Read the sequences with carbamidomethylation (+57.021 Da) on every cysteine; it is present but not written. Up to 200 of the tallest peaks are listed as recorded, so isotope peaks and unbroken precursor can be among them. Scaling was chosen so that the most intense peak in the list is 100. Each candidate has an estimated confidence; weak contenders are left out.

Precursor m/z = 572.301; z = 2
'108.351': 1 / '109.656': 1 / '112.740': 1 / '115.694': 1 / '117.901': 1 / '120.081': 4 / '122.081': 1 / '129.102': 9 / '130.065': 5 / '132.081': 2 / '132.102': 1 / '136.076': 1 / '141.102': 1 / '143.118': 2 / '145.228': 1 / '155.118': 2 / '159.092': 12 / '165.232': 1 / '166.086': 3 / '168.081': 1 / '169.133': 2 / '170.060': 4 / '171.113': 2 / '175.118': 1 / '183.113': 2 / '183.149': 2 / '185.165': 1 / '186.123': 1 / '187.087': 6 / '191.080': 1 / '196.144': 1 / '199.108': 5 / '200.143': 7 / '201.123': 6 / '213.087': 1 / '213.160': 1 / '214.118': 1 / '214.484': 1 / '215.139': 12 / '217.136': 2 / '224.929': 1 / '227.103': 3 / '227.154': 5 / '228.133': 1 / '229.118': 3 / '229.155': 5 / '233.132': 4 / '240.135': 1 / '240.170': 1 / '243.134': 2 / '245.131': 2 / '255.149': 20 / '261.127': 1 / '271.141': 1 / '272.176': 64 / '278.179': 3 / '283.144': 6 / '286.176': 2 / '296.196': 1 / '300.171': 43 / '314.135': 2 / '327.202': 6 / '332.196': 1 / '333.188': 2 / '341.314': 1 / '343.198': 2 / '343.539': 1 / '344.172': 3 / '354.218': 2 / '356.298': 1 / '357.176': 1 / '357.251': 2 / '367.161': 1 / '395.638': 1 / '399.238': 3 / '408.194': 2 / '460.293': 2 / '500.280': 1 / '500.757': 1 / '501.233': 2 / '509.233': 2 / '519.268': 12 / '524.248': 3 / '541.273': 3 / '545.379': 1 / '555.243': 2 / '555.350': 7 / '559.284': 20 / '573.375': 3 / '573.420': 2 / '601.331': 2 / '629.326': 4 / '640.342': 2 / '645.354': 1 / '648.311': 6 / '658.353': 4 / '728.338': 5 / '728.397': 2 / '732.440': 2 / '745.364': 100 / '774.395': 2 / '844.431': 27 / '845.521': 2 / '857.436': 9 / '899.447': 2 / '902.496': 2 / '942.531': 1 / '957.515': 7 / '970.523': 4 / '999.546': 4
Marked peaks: 519.268 [y4], 648.311 [y5], 745.364 [y6], 844.431 [y7], 957.515 [y8], 300.171 [b2], 399.238 [b3], 187.087 [y1-H2O], 344.172 [y2-NH3], 728.338 [y6-NH3], 272.176 [a2], 185.165 [internal LV-CO], 199.108 [internal PE-CO], 213.160 [internal LV], 227.103 [internal PE], 314.135 [internal PES], 541.273 [internal PESAR], 159.092 [immonium W]
Peptide call: WLVPESARW
Estimated probability: 0.99
Modified residues: none
Elemental formula: C55H78N14O13
Explained intensity: 54%
Measured neutral mass: 1142.587 Da
Order not fixed by the main ion series: S6-W9

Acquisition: The specimen is from Caenorhabditis elegans. The sample: strain: syp-4::ha(ie29); gfp::cosa-1(meIs8); genotype: HA-tagged SYP-4, GFP-tagged COSA-1; material: meiotic nuclei from germline; time: young adult (48 hours after L1); medium: peptone-enriched nematode growth medium with E. coli OP50; treatment: bait: anti-HA antibody (SYP-4::HA); extract: anti-HA immunoprecipitation, in-gel digestion. The protease used was chymotrypsin.